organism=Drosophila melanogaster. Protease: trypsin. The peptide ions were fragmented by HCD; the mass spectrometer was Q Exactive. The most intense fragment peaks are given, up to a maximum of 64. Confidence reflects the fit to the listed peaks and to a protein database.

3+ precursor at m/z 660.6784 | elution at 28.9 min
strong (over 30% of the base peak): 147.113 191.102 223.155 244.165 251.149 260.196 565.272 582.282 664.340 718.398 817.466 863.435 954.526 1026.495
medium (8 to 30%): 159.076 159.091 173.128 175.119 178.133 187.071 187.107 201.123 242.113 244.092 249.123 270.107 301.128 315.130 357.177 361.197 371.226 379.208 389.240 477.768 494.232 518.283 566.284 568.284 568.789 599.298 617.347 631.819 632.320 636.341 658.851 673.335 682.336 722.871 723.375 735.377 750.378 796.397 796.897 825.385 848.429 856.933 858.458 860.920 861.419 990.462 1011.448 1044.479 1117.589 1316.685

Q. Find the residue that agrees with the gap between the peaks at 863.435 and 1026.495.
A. The observed gap, 163.060, agrees with the residue mass of tyrosine (Y), 163.063.

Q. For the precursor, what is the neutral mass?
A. It is 1979.013 Da, since (m/z − 1.00728) × 3 gives that value.

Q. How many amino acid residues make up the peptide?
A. 17 residues.

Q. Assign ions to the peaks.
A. 147.113 is y1+; 159.076 is int DA-CO; 173.128 is int VT-CO; 187.071 is int DA; 201.123 is int VT; 223.155 is a2+; 244.092 is int QD; 251.149 is b2+; 260.196 is y2+; 301.128 is int YH; 315.130 is int QDA; 357.177 is int LQD; 361.197 is b3-H2O+; 371.226 is y3-H2O+; 379.208 is b3+; 389.240 is y3+; 477.768 is y8++; 494.232 is b4+; 518.283 is y4+; 565.272 is b5+; 582.282 is b10++; 617.347 is y5+; 631.819 is b11++; 632.320 is b11++ isotope; 658.851 is y11++; 664.340 is b6+; 673.335 is b12-H2O++; 682.336 is b12++; 718.398 is y6+; 722.871 is b13-H2O++; 723.375 is b13-H2O++ isotope; 735.377 is b7+; 796.397 is b14++; 796.897 is b14++ isotope; 817.466 is y7+; 856.933 is y15-NH3++; 860.920 is b15++; 861.419 is b15++ isotope; 863.435 is b8+; 954.526 is y8+; 1026.495 is b9+; 1117.589 is y9+; 1316.685 is y11+

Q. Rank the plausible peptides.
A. HLQDAVAQYHVTVEELK, 99%

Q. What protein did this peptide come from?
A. Tiggrin (Tig, Q9VMD9), residues 1632 to 1648.

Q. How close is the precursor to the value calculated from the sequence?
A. The computed m/z is 660.6777; the error is therefore +1.1 ppm.

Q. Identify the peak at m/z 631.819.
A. m/z: 631.819 | Ion: b11++ | Description: the first 11 residues (HLQDAVAQYHV), charge 2+